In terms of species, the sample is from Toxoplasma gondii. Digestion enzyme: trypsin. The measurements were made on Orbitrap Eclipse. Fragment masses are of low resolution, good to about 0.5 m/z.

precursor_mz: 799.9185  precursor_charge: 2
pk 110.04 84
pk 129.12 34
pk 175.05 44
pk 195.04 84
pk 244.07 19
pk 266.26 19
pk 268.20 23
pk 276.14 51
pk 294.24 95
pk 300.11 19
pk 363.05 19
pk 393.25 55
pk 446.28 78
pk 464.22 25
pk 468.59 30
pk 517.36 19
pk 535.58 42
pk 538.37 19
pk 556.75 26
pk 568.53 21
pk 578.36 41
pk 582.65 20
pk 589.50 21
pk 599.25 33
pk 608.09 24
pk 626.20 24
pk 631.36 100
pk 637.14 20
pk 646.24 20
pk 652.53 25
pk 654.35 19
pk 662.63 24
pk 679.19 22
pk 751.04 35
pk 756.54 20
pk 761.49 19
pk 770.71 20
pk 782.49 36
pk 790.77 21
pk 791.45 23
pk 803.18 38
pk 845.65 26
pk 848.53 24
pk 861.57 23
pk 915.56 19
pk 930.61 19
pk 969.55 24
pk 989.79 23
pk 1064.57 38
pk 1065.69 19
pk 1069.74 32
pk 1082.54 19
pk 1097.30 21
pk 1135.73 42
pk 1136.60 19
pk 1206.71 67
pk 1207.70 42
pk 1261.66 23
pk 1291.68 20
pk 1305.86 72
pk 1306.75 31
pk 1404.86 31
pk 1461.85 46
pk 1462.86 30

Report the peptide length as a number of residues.
The peptide has 15 residues.

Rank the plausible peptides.
HGVVAAFNELDGTLR - 99%

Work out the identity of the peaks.
y(1) 175.05
y(4) 446.28
y(7) 803.18
y(9) 1064.57
y(10) 1135.73
y(11) 1206.71
y(12) 1305.86
y(13) 1404.86
y(14) 1461.85
b(2) 195.04
b(3) 294.24
b(4) 393.25
b(5) 464.22
b(6) 535.58
b(3)-H2O 276.14
b(6)-H2O 517.36
a(3) 266.26
y(10)++ or b(11)-H2O++ 568.53
p-H2O++ 790.77
y(9) isotope 1065.69
y(11) isotope 1207.70
y(12) isotope 1306.75
y(14) isotope 1462.86

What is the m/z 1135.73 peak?
The identity of the m/z 1135.73 peak is y(10): the last 10 residues (AFNELDGTLR), charge 1+.